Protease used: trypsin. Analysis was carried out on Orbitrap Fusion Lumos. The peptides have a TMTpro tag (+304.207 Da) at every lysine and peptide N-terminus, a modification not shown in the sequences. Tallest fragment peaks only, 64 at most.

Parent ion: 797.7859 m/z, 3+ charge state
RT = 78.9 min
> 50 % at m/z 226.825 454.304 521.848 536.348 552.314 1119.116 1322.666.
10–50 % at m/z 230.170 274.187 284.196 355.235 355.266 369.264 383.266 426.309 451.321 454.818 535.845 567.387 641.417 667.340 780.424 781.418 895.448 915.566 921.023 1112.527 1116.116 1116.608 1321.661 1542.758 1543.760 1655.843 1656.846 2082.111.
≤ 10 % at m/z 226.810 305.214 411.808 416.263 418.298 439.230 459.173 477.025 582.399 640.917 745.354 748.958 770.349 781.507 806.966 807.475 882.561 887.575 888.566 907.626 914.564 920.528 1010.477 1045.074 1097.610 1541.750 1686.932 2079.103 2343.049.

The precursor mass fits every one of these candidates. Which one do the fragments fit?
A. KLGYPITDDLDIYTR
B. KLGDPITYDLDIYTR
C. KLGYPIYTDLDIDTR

Choose A, KLGYPITDDLDIYTR. Totals of matched b and y ions: 14 for A, 10 for B and 6 for C.

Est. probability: 0.99
Annotation:
305.214	cleaved tag
369.264	b1++
439.230	y3
459.173	int(DDLD)
535.845	b4++
536.348	b4++ 13C
552.314	y4
640.917	b6++
667.340	y5
748.958	b8++
780.424	y6
895.448	y7
907.626	b3
920.528	b11++
1010.477	y8
1321.661	y11
1322.666	y11 13C
1541.750	y13